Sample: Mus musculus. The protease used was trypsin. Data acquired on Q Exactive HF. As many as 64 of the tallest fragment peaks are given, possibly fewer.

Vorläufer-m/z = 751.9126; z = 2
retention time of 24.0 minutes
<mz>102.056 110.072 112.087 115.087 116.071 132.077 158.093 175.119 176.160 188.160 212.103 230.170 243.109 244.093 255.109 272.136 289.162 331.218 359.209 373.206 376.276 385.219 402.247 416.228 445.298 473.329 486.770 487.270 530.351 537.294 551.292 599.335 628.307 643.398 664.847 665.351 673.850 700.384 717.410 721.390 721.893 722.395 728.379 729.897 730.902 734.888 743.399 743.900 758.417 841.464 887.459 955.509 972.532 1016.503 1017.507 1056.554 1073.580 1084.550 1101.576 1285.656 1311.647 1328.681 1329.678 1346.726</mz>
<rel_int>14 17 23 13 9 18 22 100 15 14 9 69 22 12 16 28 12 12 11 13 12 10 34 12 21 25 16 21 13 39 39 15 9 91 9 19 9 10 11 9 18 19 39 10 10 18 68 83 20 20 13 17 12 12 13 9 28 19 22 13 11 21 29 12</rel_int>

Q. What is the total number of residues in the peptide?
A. 10 residues long.

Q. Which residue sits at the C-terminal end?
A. Arginine (R).

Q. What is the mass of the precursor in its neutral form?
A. Subtract 1.00728 from the m/z and multiply the result by 2: 1501.811 Da.

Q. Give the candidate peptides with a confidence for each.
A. (+229.16)-TREEINELNR
Probability: 99%

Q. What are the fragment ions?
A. 175.119: y1, 743.900: p-NH3^2 M+1, 230.170: whole tag, 743.399: p-NH3^2, 728.379: b4-NH3, 551.292: b7^2, 402.247: y3, 1073.580: a7, 272.136: y2-NH3, 112.087: R-NH3 immonium, 1101.576: b7, 158.093: y1-NH3, 841.464: b5-NH3, 758.417: y6, 1084.550: b7-NH3, 955.509: b6-NH3, 486.770: b6^2, 599.335: b3-NH3, 102.056: E immonium, 1017.507: y8 M+1, 887.459: y7, 1016.503: y8, 331.218: b1, 972.532: b6, 244.093: int(NE), 289.162: y2, 385.219: y3-NH3, 628.307: y5-NH3

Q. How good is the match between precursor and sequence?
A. The theoretical value, m/z 751.9099, yields a relative error of +3.6 ppm.